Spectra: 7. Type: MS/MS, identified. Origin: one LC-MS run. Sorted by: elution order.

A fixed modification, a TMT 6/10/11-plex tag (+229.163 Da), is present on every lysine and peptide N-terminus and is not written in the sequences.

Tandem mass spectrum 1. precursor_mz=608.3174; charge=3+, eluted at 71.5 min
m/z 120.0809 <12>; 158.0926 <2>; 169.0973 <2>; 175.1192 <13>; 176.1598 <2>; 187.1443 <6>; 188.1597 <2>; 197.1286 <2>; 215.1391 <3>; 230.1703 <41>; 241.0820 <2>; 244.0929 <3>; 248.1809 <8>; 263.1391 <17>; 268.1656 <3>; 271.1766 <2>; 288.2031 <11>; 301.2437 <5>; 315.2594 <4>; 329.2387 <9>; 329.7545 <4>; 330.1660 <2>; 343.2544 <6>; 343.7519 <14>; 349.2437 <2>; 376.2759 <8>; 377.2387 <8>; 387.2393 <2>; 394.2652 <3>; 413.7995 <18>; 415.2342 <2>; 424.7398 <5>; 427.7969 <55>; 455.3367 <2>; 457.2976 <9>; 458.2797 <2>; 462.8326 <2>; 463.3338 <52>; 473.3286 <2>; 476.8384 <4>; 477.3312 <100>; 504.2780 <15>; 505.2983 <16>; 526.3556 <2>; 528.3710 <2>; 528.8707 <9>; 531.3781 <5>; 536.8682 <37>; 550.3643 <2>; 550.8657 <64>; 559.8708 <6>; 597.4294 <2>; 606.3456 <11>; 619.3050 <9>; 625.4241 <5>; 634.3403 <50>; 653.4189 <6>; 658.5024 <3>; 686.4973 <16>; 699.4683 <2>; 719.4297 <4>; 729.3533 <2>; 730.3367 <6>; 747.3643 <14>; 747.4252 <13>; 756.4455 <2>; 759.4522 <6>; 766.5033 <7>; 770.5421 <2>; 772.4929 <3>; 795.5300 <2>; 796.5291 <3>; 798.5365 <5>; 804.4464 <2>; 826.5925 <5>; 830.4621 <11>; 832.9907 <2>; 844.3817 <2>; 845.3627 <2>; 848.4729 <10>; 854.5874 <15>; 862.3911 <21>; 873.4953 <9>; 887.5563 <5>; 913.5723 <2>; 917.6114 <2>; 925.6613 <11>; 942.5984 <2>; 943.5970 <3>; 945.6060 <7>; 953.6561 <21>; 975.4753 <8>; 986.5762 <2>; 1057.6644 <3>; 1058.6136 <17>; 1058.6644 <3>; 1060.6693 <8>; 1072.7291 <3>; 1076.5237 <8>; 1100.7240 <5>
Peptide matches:
1) FQEITLDQDSEIR: confident, 99%
Intensity explained: 30%
Source protein: Ubiquitin carboxyl-terminal hydrolase 47 (Usp47, Q24574)
Identified fragments:
m/z 120.08: immonium F
m/z 158.09: y1-NH3
m/z 175.12: y1
m/z 230.17: cleaved tag
m/z 271.18: y2-NH3
m/z 288.20: y2
m/z 330.17: internal-TLD
m/z 349.24: a1
m/z 377.24: b1
m/z 504.28: y4
m/z 505.30: b2
m/z 606.35: a3
m/z 619.31: y5
m/z 634.34: b3
m/z 719.43: a4
m/z 729.35: y6-H2O
m/z 730.34: y6-NH3
m/z 747.36: y6
m/z 747.43: b4
m/z 830.46: b5-H2O
m/z 844.38: y7-H2O
m/z 845.36: y7-NH3
m/z 848.47: b5
m/z 862.39: y7
m/z 975.48: y8
m/z 1076.52: y9

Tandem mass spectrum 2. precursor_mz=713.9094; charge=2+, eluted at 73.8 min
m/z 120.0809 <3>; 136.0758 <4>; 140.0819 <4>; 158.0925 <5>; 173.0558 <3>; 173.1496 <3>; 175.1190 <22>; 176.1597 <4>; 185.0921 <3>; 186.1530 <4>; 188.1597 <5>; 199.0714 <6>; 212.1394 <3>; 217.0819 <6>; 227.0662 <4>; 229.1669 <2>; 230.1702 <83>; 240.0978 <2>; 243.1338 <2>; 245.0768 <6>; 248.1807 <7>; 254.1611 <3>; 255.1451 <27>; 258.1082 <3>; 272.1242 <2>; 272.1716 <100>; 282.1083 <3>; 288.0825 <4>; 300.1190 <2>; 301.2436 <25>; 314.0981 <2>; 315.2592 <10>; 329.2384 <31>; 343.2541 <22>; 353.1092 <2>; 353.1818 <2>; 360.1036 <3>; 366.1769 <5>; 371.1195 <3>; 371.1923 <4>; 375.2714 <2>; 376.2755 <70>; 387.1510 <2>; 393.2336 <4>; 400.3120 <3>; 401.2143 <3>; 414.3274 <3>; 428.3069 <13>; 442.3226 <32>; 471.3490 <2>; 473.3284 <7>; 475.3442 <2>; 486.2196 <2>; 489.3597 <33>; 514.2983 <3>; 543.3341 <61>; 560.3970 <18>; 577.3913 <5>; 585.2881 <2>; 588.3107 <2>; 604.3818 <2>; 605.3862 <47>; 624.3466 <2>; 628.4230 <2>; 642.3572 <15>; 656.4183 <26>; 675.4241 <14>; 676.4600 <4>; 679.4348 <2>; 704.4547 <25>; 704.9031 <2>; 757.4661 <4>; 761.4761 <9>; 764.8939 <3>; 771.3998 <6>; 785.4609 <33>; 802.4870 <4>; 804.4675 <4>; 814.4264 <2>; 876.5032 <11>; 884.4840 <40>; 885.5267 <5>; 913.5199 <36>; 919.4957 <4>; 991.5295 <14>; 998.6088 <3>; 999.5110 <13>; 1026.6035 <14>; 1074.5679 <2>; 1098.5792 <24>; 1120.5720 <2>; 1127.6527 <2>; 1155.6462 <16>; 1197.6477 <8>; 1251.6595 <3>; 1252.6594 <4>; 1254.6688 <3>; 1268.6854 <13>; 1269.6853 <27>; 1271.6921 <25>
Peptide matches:
1) VVDIEQLEPR: confident, 99%
Intensity explained: 54%
Identified fragments:
m/z 158.09: y1-NH3
m/z 175.12: y1
m/z 230.17: cleaved tag
m/z 240.10: internal-EQ-H2O
m/z 243.13: internal-IE
m/z 254.16: y2-H2O
m/z 255.15: y2-NH3
m/z 258.11: internal-EQ
m/z 272.17: y2
m/z 301.24: a1
m/z 329.24: b1
m/z 353.18: internal-IEQ-H2O
m/z 371.19: internal-IEQ
m/z 400.31: a2
m/z 401.21: y3
m/z 428.31: b2
m/z 486.22: internal-DIEQ
m/z 514.30: y4
m/z 543.33: b3
m/z 624.35: y5-H2O
m/z 628.42: a4
m/z 642.36: y5
m/z 656.42: b4
m/z 704.90: parent-H2O 2+
m/z 757.47: a5
m/z 771.40: y6
m/z 785.46: b5
m/z 884.48: y7
m/z 885.53: a6
m/z 913.52: b6
m/z 998.61: a7
m/z 999.51: y8
m/z 1026.60: b7
m/z 1098.58: y9
m/z 1127.65: a8
m/z 1155.65: b8

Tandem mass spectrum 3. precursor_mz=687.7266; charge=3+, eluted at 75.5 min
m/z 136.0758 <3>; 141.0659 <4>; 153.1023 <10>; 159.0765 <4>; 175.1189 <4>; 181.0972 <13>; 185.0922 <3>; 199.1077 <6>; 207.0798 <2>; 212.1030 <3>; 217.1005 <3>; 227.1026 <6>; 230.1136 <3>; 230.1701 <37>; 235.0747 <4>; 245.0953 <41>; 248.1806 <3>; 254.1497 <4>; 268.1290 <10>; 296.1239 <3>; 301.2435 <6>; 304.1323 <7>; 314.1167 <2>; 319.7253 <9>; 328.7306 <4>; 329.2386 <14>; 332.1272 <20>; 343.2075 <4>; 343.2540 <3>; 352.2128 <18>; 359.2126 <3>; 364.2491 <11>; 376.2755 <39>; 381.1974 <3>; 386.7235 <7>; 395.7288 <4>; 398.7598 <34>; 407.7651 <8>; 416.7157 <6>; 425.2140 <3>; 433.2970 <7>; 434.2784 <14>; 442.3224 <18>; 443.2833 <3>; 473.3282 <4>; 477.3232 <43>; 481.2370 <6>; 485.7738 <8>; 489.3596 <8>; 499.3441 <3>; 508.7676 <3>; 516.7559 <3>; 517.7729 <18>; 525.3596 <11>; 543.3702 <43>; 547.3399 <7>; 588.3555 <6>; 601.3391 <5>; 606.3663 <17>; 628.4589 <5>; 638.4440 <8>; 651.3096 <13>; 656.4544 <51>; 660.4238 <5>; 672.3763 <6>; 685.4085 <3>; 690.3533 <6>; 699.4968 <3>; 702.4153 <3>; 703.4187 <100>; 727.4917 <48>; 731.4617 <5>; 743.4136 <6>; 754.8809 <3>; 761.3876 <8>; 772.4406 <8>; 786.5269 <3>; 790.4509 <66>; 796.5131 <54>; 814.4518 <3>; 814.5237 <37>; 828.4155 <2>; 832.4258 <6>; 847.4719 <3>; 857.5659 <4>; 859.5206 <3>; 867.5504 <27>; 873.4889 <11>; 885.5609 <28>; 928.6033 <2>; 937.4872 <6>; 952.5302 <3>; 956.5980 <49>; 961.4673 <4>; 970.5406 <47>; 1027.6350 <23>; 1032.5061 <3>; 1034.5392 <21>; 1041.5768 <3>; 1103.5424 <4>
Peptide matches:
1) VLTLASAAAPM(+15.99)SPETK: confident, 99%
Intensity explained: 78%
Source protein: Very long-chain-fatty-acid--CoA ligase bubblegum (bgm, Q9V3S9)
Identified fragments:
m/z 141.07: internal-AS-H2O
m/z 159.08: internal-AS
m/z 185.09: internal-SP
m/z 199.11: internal-PE-CO
m/z 207.08: internal-M(+15.99)S-CO
m/z 212.10: internal-ASA-H2O
m/z 217.10: internal-PM(+15.99)-CO
m/z 227.10: internal-PE
m/z 230.11: internal-ASA
m/z 230.17: cleaved tag
m/z 235.07: internal-M(+15.99)S
m/z 245.10: internal-PM(+15.99)
m/z 301.24: a1
m/z 314.12: internal-PM(+15.99)S-H2O
m/z 329.24: b1
m/z 332.13: internal-PM(+15.99)S
m/z 343.21: y4-H2O 2+
m/z 352.21: y4 2+
m/z 376.28: y1
m/z 386.72: y5-H2O 2+
m/z 395.73: y5 2+
m/z 442.32: b2
m/z 477.32: y2
m/z 485.77: y7-CH4SO 2+
m/z 508.77: y7-H2O 2+
m/z 517.77: y7 2+
m/z 525.36: b3-H2O
m/z 543.37: b3
m/z 588.36: y3-H2O
m/z 606.37: y3
m/z 628.46: a4
m/z 638.44: b4-H2O
m/z 656.45: b4
m/z 685.41: y4-H2O
m/z 699.50: a5
m/z 703.42: y4
m/z 727.49: b5
m/z 772.44: y5-H2O
m/z 786.53: a6
m/z 790.45: y5
m/z 796.51: b6-H2O
m/z 814.52: b6
m/z 857.57: a7
m/z 867.55: b7-H2O
m/z 873.49: y6-CH4SO
m/z 885.56: b7
m/z 928.60: a8
m/z 937.49: y6
m/z 956.60: b8
m/z 970.54: y7-CH4SO
m/z 1027.64: b9
m/z 1034.54: y7
m/z 1041.58: y8-CH4SO

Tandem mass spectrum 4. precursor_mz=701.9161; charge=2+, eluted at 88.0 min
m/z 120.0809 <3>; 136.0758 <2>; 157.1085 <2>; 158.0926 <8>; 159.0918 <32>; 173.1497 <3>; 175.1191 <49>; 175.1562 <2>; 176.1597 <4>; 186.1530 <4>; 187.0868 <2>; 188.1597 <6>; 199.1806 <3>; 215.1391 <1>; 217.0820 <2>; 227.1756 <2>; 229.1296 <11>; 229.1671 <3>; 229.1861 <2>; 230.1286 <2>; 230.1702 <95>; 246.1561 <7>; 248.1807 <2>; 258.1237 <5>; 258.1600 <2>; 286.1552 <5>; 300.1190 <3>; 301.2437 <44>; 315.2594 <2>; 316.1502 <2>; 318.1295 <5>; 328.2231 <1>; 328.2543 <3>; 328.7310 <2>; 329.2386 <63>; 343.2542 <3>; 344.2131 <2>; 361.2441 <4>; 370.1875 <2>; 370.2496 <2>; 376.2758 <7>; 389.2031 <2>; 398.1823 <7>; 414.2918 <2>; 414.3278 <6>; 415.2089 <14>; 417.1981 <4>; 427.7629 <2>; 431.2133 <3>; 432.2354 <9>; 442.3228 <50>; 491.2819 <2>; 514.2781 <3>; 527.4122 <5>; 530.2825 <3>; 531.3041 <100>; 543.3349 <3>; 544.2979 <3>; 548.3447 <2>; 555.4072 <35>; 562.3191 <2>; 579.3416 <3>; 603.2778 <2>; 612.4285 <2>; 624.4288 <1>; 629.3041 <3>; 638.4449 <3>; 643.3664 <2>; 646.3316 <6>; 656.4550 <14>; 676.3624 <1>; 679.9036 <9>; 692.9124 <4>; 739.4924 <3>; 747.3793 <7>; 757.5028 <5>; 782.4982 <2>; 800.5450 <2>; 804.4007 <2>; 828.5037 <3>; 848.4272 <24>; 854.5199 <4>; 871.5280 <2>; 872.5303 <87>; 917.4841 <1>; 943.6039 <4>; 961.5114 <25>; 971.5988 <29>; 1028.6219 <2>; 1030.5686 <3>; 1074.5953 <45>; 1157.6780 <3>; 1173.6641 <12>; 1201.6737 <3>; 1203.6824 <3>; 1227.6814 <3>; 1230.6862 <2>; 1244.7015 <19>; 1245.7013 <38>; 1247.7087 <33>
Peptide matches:
1) VLITTDVWAR: confident, 99%
Intensity explained: 78%
Source protein: Eukaryotic initiation factor 4A-III (CG7483, Q9VHS8)
Identified fragments:
m/z 157.11: y1-H2O
m/z 158.09: y1-NH3
m/z 159.09: immonium W
m/z 175.12: y1
m/z 199.18: internal-LI-CO
m/z 215.14: internal-IT
m/z 217.08: internal-TD
m/z 227.18: internal-LI
m/z 229.13: y2-NH3
m/z 230.13: internal-WA-CO
m/z 230.17: cleaved tag
m/z 246.16: y2
m/z 258.12: internal-WA
m/z 258.16: internal-VW-CO
m/z 286.16: internal-VW
m/z 300.12: internal-TTD-H2O
m/z 301.24: a1
m/z 316.15: internal-TDV
m/z 318.13: internal-TTD
m/z 328.22: internal-LIT
m/z 329.24: b1
m/z 414.33: a2
m/z 415.21: y3-NH3
m/z 417.20: internal-TTDV
m/z 431.21: internal-ITTD
m/z 432.24: y3
m/z 442.32: b2
m/z 514.28: y4-NH3
m/z 527.41: a3
m/z 531.30: y4
m/z 555.41: b3
m/z 629.30: y5-NH3
m/z 638.44: b4-H2O
m/z 646.33: y5
m/z 656.46: b4
m/z 692.91: parent-H2O 2+
m/z 739.49: b5-H2O
m/z 747.38: y6
m/z 757.50: b5
m/z 848.43: y7
m/z 854.52: b6-H2O
m/z 872.53: b6
m/z 943.60: a7
m/z 961.51: y8
m/z 971.60: b7
m/z 1074.60: y9
m/z 1157.68: b8

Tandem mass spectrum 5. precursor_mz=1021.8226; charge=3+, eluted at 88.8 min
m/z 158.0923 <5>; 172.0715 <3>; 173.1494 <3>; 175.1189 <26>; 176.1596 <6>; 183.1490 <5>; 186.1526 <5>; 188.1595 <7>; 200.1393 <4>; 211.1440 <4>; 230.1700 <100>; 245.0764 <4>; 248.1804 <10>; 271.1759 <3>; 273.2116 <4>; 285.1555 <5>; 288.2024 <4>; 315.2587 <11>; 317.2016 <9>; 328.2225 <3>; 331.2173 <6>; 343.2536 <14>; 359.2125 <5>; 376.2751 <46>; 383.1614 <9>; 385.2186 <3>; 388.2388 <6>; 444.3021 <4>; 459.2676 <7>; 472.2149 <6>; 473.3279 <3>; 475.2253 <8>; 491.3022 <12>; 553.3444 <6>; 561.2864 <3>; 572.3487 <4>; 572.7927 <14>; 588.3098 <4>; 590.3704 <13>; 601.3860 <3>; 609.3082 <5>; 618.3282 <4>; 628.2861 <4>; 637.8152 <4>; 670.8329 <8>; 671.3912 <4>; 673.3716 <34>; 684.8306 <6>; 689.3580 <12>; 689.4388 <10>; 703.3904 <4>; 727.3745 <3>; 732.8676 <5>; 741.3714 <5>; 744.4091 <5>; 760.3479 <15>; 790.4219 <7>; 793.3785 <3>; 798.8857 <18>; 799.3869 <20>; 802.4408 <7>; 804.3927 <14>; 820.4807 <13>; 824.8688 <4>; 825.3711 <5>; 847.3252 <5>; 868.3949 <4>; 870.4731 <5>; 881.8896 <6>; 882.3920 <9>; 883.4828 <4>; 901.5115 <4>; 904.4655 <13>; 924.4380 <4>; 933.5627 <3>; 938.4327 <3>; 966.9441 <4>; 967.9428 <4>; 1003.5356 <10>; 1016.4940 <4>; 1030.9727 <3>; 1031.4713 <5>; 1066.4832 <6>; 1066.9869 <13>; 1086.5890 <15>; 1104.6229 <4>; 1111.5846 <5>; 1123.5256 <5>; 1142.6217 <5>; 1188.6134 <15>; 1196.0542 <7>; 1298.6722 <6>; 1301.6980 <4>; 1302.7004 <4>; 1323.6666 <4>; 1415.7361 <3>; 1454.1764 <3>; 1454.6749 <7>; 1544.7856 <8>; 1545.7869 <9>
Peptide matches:
1) ITNDAREDEMDENLGQVNSMLGNLR: confident, 99%
Intensity explained: 47%
Source protein: Synaptosomal-associated protein (Snap24, Q9VH76)
Identified fragments:
m/z 158.09: y1-NH3
m/z 175.12: y1
m/z 230.17: cleaved tag
m/z 271.18: y2-NH3
m/z 285.16: internal-NLG
m/z 288.20: y2
m/z 315.26: a1
m/z 343.25: b1
m/z 385.22: y3-NH3
m/z 444.30: b2
m/z 459.27: y4
m/z 472.21: internal-DARE
m/z 572.35: y5
m/z 572.79: b8 2+
m/z 673.37: b4
m/z 703.39: y6
m/z 727.37: b5-NH3
m/z 744.41: b5
m/z 760.35: b11 2+
m/z 790.42: y7
m/z 824.87: b12 2+
m/z 825.37: b12 2+ isotope
m/z 881.89: b13 2+
m/z 882.39: b13 2+ isotope
m/z 883.48: b6-NH3
m/z 904.47: y8
m/z 938.43: b14 2+
m/z 966.94: b15 2+
m/z 1003.54: y9
m/z 1030.97: b16 2+
m/z 1031.47: b16 2+ isotope
m/z 1188.61: y11
m/z 1196.05: y21 2+
m/z 1301.70: y12
m/z 1302.70: y12 isotope
m/z 1415.74: y13
m/z 1544.79: y14
m/z 1545.79: y14 isotope

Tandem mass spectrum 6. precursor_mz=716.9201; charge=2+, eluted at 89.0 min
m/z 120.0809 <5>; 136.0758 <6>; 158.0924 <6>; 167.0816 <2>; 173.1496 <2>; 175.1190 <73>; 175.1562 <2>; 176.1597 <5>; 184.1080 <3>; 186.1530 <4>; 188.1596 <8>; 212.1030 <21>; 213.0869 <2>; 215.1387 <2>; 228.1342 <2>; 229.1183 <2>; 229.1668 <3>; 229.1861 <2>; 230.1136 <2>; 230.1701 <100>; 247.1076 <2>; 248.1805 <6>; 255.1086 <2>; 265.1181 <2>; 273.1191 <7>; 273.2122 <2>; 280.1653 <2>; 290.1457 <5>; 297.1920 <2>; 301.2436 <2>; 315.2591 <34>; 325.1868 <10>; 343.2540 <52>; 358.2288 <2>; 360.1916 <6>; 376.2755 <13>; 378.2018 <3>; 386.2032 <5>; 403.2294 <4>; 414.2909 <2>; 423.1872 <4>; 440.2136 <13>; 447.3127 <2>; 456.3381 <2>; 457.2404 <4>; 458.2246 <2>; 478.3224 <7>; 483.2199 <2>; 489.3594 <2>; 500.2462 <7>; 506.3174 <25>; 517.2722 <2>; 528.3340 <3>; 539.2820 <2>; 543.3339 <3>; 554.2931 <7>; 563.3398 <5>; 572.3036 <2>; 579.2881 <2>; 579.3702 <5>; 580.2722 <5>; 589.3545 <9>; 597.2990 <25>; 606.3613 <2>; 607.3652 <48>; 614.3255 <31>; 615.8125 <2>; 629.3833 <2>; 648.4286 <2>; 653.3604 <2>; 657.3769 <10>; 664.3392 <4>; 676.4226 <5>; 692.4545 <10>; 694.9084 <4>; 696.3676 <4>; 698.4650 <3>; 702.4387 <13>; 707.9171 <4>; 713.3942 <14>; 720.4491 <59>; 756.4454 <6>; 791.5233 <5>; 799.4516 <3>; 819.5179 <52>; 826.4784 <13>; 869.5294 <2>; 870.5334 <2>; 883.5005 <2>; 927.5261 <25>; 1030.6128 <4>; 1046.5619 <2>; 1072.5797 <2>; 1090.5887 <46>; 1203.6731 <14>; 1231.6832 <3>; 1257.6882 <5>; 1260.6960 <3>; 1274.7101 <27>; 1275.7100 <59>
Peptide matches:
1) LYTIVPNLDR: confident, 99%
Intensity explained: 74%
Identified fragments:
m/z 136.08: immonium Y
m/z 158.09: y1-NH3
m/z 175.12: y1
m/z 184.11: internal-PN-CO
m/z 212.10: internal-PN
m/z 215.14: internal-TI
m/z 228.13: internal-NL
m/z 229.12: internal-LD
m/z 230.17: cleaved tag
m/z 247.11: internal-YT-H2O
m/z 265.12: internal-YT
m/z 273.12: y2-NH3
m/z 290.15: y2
m/z 315.26: a1
m/z 325.19: internal-PNL
m/z 343.25: b1
m/z 360.19: internal-YTI-H2O
m/z 378.20: internal-YTI
m/z 386.20: y3-NH3
m/z 403.23: y3
m/z 440.21: internal-PNLD
m/z 478.32: a2
m/z 500.25: y4-NH3
m/z 506.32: b2
m/z 517.27: y4
m/z 579.37: a3
m/z 589.35: b3-H2O
m/z 597.30: y5-NH3
m/z 607.37: b3
m/z 614.33: y5
m/z 692.45: a4
m/z 696.37: y6-NH3
m/z 702.44: b4-H2O
m/z 707.92: parent-H2O 2+
m/z 713.39: y6
m/z 720.45: b4
m/z 791.52: a5
m/z 819.52: b5
m/z 826.48: y7
m/z 927.53: y8
m/z 1030.61: b7
m/z 1072.58: y9-H2O
m/z 1090.59: y9

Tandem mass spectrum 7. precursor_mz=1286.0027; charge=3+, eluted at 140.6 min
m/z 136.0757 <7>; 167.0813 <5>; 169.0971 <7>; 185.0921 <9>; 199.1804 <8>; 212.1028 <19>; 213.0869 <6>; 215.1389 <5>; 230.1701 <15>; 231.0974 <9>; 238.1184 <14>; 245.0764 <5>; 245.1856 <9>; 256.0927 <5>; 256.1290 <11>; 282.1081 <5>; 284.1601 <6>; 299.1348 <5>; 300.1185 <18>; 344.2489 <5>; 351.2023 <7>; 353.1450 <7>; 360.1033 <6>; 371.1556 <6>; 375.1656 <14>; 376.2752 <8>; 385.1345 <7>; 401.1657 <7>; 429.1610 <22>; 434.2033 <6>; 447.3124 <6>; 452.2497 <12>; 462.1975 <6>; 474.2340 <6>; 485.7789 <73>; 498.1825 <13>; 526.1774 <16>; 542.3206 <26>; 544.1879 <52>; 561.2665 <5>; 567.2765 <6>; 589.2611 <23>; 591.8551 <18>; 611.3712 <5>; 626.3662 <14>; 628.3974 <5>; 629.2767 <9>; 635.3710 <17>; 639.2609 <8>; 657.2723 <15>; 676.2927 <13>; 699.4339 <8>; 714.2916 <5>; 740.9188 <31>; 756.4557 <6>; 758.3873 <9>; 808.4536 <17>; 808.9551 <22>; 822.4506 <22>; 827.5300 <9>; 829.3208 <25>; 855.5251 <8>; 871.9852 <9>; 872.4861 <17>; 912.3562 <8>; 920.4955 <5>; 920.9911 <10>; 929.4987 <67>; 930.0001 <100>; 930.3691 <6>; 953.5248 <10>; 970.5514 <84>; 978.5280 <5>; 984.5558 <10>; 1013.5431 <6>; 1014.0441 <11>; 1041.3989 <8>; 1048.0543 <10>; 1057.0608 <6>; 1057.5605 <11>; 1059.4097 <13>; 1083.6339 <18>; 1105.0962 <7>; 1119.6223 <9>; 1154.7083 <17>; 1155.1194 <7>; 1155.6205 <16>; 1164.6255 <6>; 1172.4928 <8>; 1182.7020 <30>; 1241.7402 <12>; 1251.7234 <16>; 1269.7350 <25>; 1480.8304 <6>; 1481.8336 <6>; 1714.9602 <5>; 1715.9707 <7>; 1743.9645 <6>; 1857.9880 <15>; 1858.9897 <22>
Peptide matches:
1) RELAGVDLVSPNYVDPASITLPSDEDLGDTEIII: probable, 90%
Intensity explained: 78%
Source protein: NADH dehydrogenase [ubiquinone] 1 beta subcomplex subunit 11, mitochondrial (NP15.6, Q9V3L7)
Identified fragments:
m/z 136.08: immonium Y
m/z 167.08: internal-SP-H2O
m/z 169.10: internal-PA
m/z 185.09: internal-SP
m/z 212.10: internal-PN
m/z 213.09: internal-DP
m/z 215.14: internal-IT
m/z 230.17: cleaved tag
m/z 231.10: internal-TE
m/z 238.12: internal-PAS-H2O
m/z 245.08: internal-DE
m/z 245.19: y2
m/z 256.13: internal-PAS
m/z 282.11: internal-PSD-H2O
m/z 284.16: internal-VSP
m/z 299.13: internal-SPN
m/z 300.12: internal-PSD
m/z 360.10: internal-DED
m/z 371.16: internal-DPAS
m/z 375.17: internal-PNY
m/z 401.17: internal-DLGD
m/z 429.16: internal-PSDE
m/z 462.20: internal-SPNY
m/z 474.23: internal-PNYV
m/z 485.78: b7 2+
m/z 542.32: b8 2+
m/z 544.19: internal-PSDED
m/z 589.26: internal-PNYVD
m/z 591.86: b9 2+
m/z 611.37: b3-NH3
m/z 626.37: b10-H2O 2+
m/z 628.40: b3
m/z 635.37: b10 2+
m/z 657.27: internal-PSDEDL
m/z 699.43: b4
m/z 740.92: b12 2+
m/z 756.46: b5
m/z 822.45: b13 2+
m/z 827.53: a6
m/z 855.53: b6
m/z 871.99: b14 2+
m/z 872.49: b14 2+ isotope
m/z 920.50: b15-H2O 2+
m/z 920.99: b15-NH3 2+
m/z 929.50: b15 2+
m/z 930.00: b15 2+ isotope
m/z 953.52: b7-NH3
m/z 970.55: b7
m/z 1013.54: b17 2+
m/z 1014.04: b17 2+ isotope
m/z 1048.05: b18-H2O 2+
m/z 1057.06: b18 2+
m/z 1057.56: b18 2+ isotope
m/z 1083.63: b8
m/z 1105.10: b19-NH3 2+
m/z 1154.71: a9
m/z 1155.12: b20-H2O 2+
m/z 1155.62: b20-NH3 2+
m/z 1182.70: b9
m/z 1241.74: a10
m/z 1251.72: b10-H2O
m/z 1269.74: b10
m/z 1480.83: b12
m/z 1481.83: b12 isotope
m/z 1857.99: b15
m/z 1858.99: b15 isotope

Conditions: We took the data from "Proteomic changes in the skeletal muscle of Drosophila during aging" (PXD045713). The sample was taken from Drosophila melanogaster. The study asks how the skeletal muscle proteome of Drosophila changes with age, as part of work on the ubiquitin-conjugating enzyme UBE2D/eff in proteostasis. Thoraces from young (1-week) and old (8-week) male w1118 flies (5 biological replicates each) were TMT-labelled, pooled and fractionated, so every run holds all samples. Recorded for this sample: run type: fraction series; strain: w1118; material: thorax (skeletal muscle), male; mixed conditions: age 1 week and 8 weeks; fraction: 11. Digestion of the proteins employed trypsin. For these measurements the instrument was Orbitrap Fusion and fragmentation was done by HCD.